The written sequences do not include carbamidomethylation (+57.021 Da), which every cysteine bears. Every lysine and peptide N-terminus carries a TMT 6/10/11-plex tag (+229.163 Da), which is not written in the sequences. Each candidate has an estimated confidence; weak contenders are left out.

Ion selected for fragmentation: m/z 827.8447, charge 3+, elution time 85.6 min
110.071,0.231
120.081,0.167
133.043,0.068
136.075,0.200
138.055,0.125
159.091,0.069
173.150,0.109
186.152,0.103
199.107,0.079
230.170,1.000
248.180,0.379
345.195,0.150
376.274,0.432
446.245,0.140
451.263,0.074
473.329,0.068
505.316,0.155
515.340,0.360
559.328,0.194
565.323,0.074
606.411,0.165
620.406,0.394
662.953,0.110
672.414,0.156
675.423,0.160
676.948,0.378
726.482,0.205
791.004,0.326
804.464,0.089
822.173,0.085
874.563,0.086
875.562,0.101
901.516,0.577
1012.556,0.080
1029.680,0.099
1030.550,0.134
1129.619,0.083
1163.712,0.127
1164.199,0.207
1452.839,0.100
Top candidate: DTIIKPLLVEPEGLEK
Certainty: firm
Modifications: only the fixed ones
Explained intensity: 69%
Cleavages seen: 13 of 15
Source protein: Alpha-2-macroglobulin (A2M, Q7SIH1)
Residues: 898-913
Taxon: Bos taurus
Precursor neutral mass: 2480.512 Da
Residues the ladder does not order: P6-L7, G13-L14
Explained peaks:
230.170: whole tag
901.516: y6+
376.274: y1+
620.406: b7++
676.948: b8++
515.340: b5++
791.004: b10++
726.482: b9++
559.328: b3+
675.423: y4+
672.414: b4+
505.316: y2+
345.195: b1+
446.245: b2+
1030.550: y7+
1452.839: y11+
1029.680: b5+
804.464: y5+
822.173: p-NH3+++
1129.619: y8+
1012.556: y7-H2O+
451.263: y6++
565.323: y8++

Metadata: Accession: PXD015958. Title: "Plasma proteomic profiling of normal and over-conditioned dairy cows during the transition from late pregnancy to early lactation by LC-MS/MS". The sample was prepared from Bos taurus. The study asks how the plasma proteome of dairy cows changes during the transition from late pregnancy to early lactation, and whether it differs between over-conditioned (high body condition score) and normal cows. Plasma from 5 cows per group at days -49, +7 and +21 relative to calving was measured by TMT 10plex quantitative proteomics, with a pooled internal standard in each plex. Experimental condition: strain: Holstein; material: blood plasma. The digest was prepared with trypsin. Tandem mass spectra were obtained on Q Exactive Plus.